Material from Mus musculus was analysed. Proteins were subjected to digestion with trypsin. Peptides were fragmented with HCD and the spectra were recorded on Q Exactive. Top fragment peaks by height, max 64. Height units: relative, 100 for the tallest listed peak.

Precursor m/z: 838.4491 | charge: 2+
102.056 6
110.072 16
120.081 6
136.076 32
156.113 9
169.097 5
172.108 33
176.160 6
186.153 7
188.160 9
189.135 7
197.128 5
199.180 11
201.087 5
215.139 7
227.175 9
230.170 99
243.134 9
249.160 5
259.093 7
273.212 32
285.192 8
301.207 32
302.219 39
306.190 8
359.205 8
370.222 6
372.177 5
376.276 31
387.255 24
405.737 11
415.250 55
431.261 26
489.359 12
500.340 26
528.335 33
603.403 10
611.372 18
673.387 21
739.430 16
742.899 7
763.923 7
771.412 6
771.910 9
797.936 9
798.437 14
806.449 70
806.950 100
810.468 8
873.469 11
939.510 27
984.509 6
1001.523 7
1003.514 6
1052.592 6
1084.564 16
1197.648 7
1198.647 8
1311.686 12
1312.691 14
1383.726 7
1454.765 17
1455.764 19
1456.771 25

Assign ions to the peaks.
189.14 y1; 302.22 y2; 431.26 y3; 673.39 y5; 873.47 y7; 1001.52 y8; 301.21 b1; 415.25 b2; 528.34 b3; 1003.51 b7; 172.11 y1-NH3; 285.19 y2-NH3; 984.51 y8-NH3; 1084.56 y9-CH4SO; 1197.65 y10-CH4SO; 1311.69 y11-CH4SO; 611.37 b4-CH4SO; 739.43 b5-CH4SO; 810.47 b6-CH4SO; 939.51 b7-CH4SO; 1052.59 b8-CH4SO; 273.21 a1; 387.26 a2; 500.34 a3; 806.45 precursor-CH4SO++; 372.18 int. EIE; 102.06 Imm-E; 230.17 intact tag; 806.95 precursor-CH4SO++ isotope; 1198.65 y10-CH4SO isotope; 1312.69 y11-CH4SO isotope

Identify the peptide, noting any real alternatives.
[TMT6plex]-ANLM[Oxidation]QAEIEELR[Methyl] (confidence 90%)